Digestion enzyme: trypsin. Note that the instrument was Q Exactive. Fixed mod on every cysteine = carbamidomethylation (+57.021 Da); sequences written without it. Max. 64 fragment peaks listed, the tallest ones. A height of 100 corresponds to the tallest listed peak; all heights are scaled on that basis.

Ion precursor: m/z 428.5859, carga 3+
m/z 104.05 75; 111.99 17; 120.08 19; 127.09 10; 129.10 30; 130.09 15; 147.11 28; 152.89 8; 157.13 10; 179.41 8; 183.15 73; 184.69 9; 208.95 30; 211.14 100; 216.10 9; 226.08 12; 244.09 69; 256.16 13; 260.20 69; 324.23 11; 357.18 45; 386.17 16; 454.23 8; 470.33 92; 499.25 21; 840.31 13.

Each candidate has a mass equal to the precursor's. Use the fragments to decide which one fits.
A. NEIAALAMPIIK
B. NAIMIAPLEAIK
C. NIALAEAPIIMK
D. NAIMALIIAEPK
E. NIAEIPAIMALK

A, i.e. NEIAALAMPIIK. The matched b and y ions number 6 for A, 2 for B, 1 for C, 1 for D and 2 for E.

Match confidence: confident
Interpreted peaks: {"104.05": "M immonium", "129.10": "y1-H2O", "130.09": "y1-NH3", "147.11": "y1", "183.15": "int. PI-CO", "211.14": "int. PI", "216.10": "a2", "226.08": "b2-H2O", "244.09": "b2", "256.16": "int. IAA", "260.20": "y2", "324.23": "int. PII", "357.18": "b3", "470.33": "y4", "499.25": "b5"}